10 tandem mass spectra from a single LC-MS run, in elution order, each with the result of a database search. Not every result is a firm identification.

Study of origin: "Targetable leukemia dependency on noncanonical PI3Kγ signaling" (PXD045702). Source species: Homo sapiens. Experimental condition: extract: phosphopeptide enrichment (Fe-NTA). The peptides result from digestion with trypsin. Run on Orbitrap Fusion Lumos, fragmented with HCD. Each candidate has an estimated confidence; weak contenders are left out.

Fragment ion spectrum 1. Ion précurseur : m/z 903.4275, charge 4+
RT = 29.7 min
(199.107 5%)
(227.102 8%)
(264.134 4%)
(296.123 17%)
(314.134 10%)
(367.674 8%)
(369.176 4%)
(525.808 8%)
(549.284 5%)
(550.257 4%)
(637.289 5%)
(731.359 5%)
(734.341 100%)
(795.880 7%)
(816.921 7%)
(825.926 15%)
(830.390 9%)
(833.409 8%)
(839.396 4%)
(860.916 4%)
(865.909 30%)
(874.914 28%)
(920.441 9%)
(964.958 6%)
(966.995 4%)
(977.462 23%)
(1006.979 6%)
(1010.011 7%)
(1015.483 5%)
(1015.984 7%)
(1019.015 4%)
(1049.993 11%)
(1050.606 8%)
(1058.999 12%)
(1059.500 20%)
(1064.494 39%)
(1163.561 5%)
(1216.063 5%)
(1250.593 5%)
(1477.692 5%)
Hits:
1. [TMTpro]-EDK[TMTpro]S[Phospho]PSEESAPTTSPESVSGSVPSSGSSGR [secure]
Theoretical neutral mass: 3609.6816 Da
Matched intensity: 89%
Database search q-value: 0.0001
Species: Homo sapiens
Measured neutral mass: 3609.681 Da
Residues whose order the peaks leave open: E1-D2, K3-E7, P11-E16, S25-R30
Assigned peaks: internal PT at 199.107, internal PE at 227.102, internal PSE-H2O at 296.123, internal PSE at 314.134, y8++ at 367.674, b4-H3PO4++ at 525.808, b2 at 549.284, y6 at 550.257, y7 at 637.289, b7++ at 731.359, y8 at 734.341, b8++ at 795.880, b10-H3PO4++ at 825.926, b9-H2O++ at 830.390, y9 at 833.409, b9++ at 839.396, b10-H2O++ at 865.909, b10++ at 874.914, y10 at 920.441, b12-H2O++ at 964.958, y11 at 977.462, b13-H2O++ at 1015.483, b13-NH3++ at 1015.984, b14-H3PO4++ at 1019.015, b4-H3PO4 at 1050.606, b14-H2O++ at 1058.999, b14-NH3++ at 1059.500, y12 at 1064.494, y13 at 1163.561, b17-NH3++ at 1216.063, y14 at 1250.593

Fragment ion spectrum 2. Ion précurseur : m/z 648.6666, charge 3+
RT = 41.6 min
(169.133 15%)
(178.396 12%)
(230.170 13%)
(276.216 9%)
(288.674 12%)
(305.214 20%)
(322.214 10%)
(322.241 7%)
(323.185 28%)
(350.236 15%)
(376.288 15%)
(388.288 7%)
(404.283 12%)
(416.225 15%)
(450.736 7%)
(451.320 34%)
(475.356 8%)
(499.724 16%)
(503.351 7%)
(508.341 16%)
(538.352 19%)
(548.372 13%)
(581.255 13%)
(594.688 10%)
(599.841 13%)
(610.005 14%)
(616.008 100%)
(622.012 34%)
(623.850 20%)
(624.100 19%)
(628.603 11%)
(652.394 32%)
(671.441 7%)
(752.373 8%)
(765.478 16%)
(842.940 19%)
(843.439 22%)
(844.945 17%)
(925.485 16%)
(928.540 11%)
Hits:
1. [TMTpro]-RDS[Phospho]WSYINSK[TMTpro] [secure]
Theoretical neutral mass: 1942.9799 Da
Matched intensity: 46%
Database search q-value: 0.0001
Species: Homo sapiens
Measured neutral mass: 1942.978 Da
Residues whose order the peaks leave open: R1-D2, S3-S5
Assigned peaks: b2++ at 288.674, intact tag at 305.214, b3-H3PO4++ at 323.185, b4-H3PO4++ at 416.225, y1 at 451.320, b5-H2O++ at 499.724, y2 at 538.352, b6-H2O++ at 581.255, precursor-H3PO4+++ at 616.008, y3 at 652.394, y4 at 765.478, y5 at 928.540

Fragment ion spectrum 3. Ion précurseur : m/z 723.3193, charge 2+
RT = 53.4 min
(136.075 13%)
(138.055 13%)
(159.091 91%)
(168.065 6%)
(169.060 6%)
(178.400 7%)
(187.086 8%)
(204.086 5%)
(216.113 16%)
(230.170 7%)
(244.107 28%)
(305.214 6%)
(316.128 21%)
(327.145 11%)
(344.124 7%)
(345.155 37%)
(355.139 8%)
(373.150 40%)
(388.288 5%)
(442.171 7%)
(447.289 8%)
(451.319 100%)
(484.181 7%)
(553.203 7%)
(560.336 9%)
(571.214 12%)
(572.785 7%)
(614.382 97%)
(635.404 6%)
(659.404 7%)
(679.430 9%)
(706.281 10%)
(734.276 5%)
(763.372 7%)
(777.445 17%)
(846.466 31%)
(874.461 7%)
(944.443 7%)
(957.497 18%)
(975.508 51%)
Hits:
1. [Acetyl]-SGWES[Phospho]YYK[TMTpro] [secure]
Theoretical neutral mass: 1444.6237 Da
Matched intensity: 78%
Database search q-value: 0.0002
Species: Homo sapiens
Measured neutral mass: 1444.624 Da
Residues whose order the peaks leave open: S1-W3
Assigned peaks: imm(Y) at 136.075, imm(W) at 159.091, b2-H2O at 169.060, internal GW-CO at 216.113, internal GW at 244.107, intact tag at 305.214, internal WE at 316.128, a3 at 345.155, b3-H2O at 355.139, b3 at 373.150, y1 at 451.319, b4-H2O at 484.181, b5-H3PO4 at 571.214, y2 at 614.382, b6-H3PO4 at 734.276, y3 at 777.445, y4-H3PO4 at 846.466, y4 at 944.443, y5-H3PO4 at 975.508

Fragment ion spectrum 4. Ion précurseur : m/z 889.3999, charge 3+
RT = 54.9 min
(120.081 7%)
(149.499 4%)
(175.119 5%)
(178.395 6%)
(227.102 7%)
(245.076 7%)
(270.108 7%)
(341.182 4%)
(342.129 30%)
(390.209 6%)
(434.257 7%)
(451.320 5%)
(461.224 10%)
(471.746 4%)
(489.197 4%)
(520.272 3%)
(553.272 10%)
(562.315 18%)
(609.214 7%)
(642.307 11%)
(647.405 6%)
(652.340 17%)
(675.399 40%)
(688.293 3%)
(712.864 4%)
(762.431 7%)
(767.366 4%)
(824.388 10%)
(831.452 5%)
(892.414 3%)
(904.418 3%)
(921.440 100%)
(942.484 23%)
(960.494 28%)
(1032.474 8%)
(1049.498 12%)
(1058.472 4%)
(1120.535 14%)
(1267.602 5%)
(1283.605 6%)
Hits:
1. [TMTpro]-EQISS[Phospho]EPEDFAQPGDVYSQR [secure]
Theoretical neutral mass: 2665.1870 Da
Matched intensity: 83%
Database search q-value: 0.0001
Species: Homo sapiens
Measured neutral mass: 2665.178 Da
Residues whose order the peaks leave open: S5-E6, P7-D9, S18-Q19
Assigned peaks: imm(F) at 120.081, y1 at 175.119, internal EP at 227.102, internal ED at 245.076, internal PGD at 270.108, internal PED at 342.129, y3 at 390.209, b1 at 434.257, y8++ at 461.224, internal PEDF at 489.197, y4 at 553.272, b2 at 562.315, a3 at 647.405, y5 at 652.340, b3 at 675.399, internal PEDFAQ at 688.293, b4 at 762.431, y6 at 767.366, y7 at 824.388, b5-H3PO4 at 831.452, y8-NH3 at 904.418, y8 at 921.440, b6-H3PO4 at 960.494, y9-NH3 at 1032.474, y9 at 1049.498, b6 at 1058.472, y10 at 1120.535, y11 at 1267.602

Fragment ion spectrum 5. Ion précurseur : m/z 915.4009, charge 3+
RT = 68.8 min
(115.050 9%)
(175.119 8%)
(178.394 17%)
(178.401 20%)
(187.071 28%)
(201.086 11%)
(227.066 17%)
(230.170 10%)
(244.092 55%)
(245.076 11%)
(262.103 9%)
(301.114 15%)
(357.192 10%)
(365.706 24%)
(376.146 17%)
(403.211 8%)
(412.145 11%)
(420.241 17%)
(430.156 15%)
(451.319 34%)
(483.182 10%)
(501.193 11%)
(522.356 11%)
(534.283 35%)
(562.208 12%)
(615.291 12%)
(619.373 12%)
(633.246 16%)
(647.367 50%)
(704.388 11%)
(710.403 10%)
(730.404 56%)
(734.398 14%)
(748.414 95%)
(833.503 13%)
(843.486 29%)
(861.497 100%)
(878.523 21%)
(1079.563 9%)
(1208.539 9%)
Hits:
1. [TMTpro]-TAAGEY[Phospho]DSVSESEDEEMLEIR [uncertain]
2. [TMTpro]-DGYGGSRDSYSSS[Phospho]RSDLYSSGR picked at isotope +1 [outside chance]
3. [TMTpro]-TAAGEYDS[Phospho]VSESEDEEMLEIR [outside chance]
Measured neutral mass: 2743.181 Da
Assigned peaks (first sequence): y1 at 175.119, b5 at 734.398

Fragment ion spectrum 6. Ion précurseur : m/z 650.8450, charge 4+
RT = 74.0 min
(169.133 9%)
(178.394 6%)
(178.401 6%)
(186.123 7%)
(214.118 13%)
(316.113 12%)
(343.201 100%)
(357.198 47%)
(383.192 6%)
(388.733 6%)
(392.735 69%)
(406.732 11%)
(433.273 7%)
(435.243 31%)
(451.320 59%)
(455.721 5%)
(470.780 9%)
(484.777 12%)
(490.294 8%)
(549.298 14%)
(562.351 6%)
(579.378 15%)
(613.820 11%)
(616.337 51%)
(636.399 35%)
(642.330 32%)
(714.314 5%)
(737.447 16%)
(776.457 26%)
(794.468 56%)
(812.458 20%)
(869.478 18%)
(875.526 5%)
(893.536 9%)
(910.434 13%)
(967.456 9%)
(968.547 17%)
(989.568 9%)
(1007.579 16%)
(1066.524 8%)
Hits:
1. [TMTpro]-GAGGS[Phospho]PVGVEEGLVNVGTGQK[TMTpro] [secure]
Theoretical neutral mass: 2599.3504 Da
Matched intensity: 55%
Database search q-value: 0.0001
Species: Homo sapiens
Measured neutral mass: 2599.351 Da
Residues whose order the peaks leave open: G1-A2, G4-S5, P6-V7, E10-V14
Assigned peaks: internal VN-CO at 186.123, internal VN at 214.118, internal EEG at 316.113, y5-H2O++ at 388.733, b2 at 433.273, y1 at 451.320, b3 at 490.294, y2-NH3 at 562.351, y2 at 579.378, b5-H3PO4 at 616.337, y3 at 636.399, b5 at 714.314, y4 at 737.447, y5-H2O at 776.457, y5 at 794.468, b7-H3PO4 at 812.458, b8-H3PO4 at 869.478, y6-H2O at 875.526, y6 at 893.536, b7 at 910.434, b8 at 967.456, b9-H3PO4 at 968.547, y7-H2O at 989.568, y7 at 1007.579, b9 at 1066.524

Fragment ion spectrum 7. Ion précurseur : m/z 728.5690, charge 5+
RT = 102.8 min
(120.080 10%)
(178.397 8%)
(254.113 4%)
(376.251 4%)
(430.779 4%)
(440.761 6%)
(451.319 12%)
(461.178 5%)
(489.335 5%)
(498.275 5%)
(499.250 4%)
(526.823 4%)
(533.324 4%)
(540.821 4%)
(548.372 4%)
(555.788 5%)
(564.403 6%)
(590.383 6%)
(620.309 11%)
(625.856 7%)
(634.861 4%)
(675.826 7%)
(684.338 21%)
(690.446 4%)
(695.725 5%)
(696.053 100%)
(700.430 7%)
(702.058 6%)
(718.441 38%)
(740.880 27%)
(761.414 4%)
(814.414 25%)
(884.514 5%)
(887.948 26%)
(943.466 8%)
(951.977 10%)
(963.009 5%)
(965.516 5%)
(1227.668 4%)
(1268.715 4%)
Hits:
1. [TMTpro]-ALTQPS[Phospho]PVSTPSSVQFFLQEDDSADRK[TMTpro] [probable]
Theoretical neutral mass: 3637.8162 Da
Matched intensity: 59%
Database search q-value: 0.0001
Species: Homo sapiens
Measured neutral mass: 3637.809 Da
Residues whose order the peaks leave open: P5-V14, S23-R26
Assigned peaks: imm(F) at 120.080, b1 at 376.251, y5++ at 440.761, y1 at 451.319, internal PS[Phospho]PV at 461.178, b2 at 489.335, y6++ at 498.275, internal PSSVQ at 499.250, y7++ at 555.788, b3 at 590.383, y8++ at 620.309, y9-NH3++ at 675.826, y9++ at 684.338, a4 at 690.446, b4-H2O at 700.430, b4 at 718.441, y10++ at 740.880, y11++ at 814.414, b6-H3PO4 at 884.514, y12++ at 887.948, y13-NH3++ at 943.466, y13++ at 951.977, b10-H3PO4 at 1268.715

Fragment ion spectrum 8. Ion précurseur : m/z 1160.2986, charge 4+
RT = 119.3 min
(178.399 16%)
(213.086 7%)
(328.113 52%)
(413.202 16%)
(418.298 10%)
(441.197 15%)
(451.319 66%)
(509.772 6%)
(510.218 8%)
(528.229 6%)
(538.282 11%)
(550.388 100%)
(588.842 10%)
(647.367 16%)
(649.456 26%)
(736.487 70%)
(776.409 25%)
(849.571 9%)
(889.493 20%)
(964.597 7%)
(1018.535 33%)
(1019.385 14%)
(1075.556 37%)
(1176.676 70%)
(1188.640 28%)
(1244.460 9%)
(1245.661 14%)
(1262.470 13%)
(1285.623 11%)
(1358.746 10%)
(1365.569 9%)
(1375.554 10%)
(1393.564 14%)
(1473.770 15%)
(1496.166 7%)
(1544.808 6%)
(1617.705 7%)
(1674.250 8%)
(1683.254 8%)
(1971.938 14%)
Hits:
1. [TMTpro]-INDELEGLGLDAGS[Phospho]EGDPPRDDC[Carbamidomethyl]YDSSSLPDDISVVK[TMTpro] [uncertain]
2. [TMTpro]-INDELEGLGLDAGSEGDPPRDDC[Carbamidomethyl]YDS[Phospho]SSLPDDISVVK[TMTpro] [outside chance]
3. [TMTpro]-INDELEGLGLDAGSEGDPPRDDC[Carbamidomethyl]YDSS[Phospho]SLPDDISVVK[TMTpro] [outside chance]
4. [TMTpro]-INDELEGLGLDAGSEGDPPRDDC[Carbamidomethyl]YDSSS[Phospho]LPDDISVVK[TMTpro] [outside chance]
Species: Homo sapiens
Measured neutral mass: 4637.165 Da
Assigned peaks (first sequence): internal DP at 213.086, internal PDD at 328.113, internal SLPD at 413.202, b1 at 418.298, internal LPDD at 441.197, y1 at 451.319, internal PDDIS at 528.229, y2 at 550.388, y8++ at 588.842, b3 at 647.367, y3 at 649.456, y4 at 736.487, b4 at 776.409, y5 at 849.571, b5 at 889.493, y6 at 964.597, b6 at 1018.535, b7 at 1075.556, y8 at 1176.676, b8 at 1188.640, b9 at 1245.661, b10 at 1358.746, b11 at 1473.770, b12 at 1544.808, b17-H3PO4 at 1971.938

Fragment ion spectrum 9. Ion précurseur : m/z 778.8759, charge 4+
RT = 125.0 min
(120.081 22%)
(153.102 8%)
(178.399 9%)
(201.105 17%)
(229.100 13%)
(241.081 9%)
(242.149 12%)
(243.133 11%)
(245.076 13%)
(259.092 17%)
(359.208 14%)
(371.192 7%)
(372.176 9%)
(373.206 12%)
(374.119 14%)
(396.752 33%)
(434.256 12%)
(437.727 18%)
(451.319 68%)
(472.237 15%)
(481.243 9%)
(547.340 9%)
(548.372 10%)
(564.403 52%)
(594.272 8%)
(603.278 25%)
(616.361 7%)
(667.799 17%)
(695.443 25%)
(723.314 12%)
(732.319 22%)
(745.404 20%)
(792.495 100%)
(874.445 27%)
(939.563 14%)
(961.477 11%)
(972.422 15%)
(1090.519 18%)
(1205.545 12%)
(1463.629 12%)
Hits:
1. [TMTpro]-ELS[Phospho]EESEDEELQLEEFPMLK[TMTpro] [secure]
Theoretical neutral mass: 3111.4744 Da
Matched intensity: 76%
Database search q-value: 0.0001
Species: Homo sapiens
Measured neutral mass: 3111.474 Da
Residues whose order the peaks leave open: S3-E5, S6-E15
Assigned peaks: imm(F) at 120.081, internal PM-CO at 201.105, internal PM at 229.100, internal EE-H2O at 241.081, internal LQ at 242.149, internal EL at 243.133, internal ED at 245.076, internal EE at 259.092, internal ELQ at 371.192, internal EEL at 372.176, internal EDE at 374.119, y4++ at 396.752, b1 at 434.256, y1 at 451.319, b2 at 547.340, y2 at 564.403, b3-H3PO4 at 616.361, y3 at 695.443, b4-H3PO4 at 745.404, y4 at 792.495, b5-H3PO4 at 874.445, y5 at 939.563, b6-H3PO4 at 961.477, b5 at 972.422, b7-H3PO4 at 1090.519, b8-H3PO4 at 1205.545, b10-H3PO4 at 1463.629

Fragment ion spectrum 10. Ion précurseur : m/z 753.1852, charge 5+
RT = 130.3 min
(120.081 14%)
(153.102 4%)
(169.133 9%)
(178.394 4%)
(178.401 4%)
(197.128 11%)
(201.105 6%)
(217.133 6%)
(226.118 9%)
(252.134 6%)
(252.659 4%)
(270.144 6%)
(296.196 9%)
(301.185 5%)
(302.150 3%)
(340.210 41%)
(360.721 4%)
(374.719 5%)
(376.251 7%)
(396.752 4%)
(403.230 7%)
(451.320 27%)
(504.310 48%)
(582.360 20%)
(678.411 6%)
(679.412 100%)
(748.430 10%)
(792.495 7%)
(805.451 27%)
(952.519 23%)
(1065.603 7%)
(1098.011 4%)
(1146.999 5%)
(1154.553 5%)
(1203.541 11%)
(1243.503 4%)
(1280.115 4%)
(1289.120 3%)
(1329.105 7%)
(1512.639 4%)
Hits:
1. [TMTpro]-AQPFGFIDS[Phospho]DTDAEEERIPATPVVIPMK[TMTpro] [favoured]
2. [TMTpro]-AQPFGFIDSDT[Phospho]DAEEERIPATPVVIPMK[TMTpro] [outside chance]
Species: Homo sapiens
Measured neutral mass: 3760.890 Da
Assigned peaks (first sequence): imm(F) at 120.081, internal PV-CO at 169.133, internal PV at 197.128, internal QP at 226.118, internal PAT-H2O at 252.134, internal PAT at 270.144, internal PVV at 296.196, internal PFG at 302.150, y3++ at 340.210, b1 at 376.251, y4++ at 396.752, y1 at 451.320, b2 at 504.310, y2 at 582.360, y3 at 679.412, b4 at 748.430, y4 at 792.495, b5 at 805.451, b6 at 952.519, b7 at 1065.603, b17-H3PO4++ at 1098.011, b17++ at 1146.999, b18-H3PO4++ at 1154.553, b18++ at 1203.541, b21-H3PO4++ at 1289.120, b21-H2O++ at 1329.105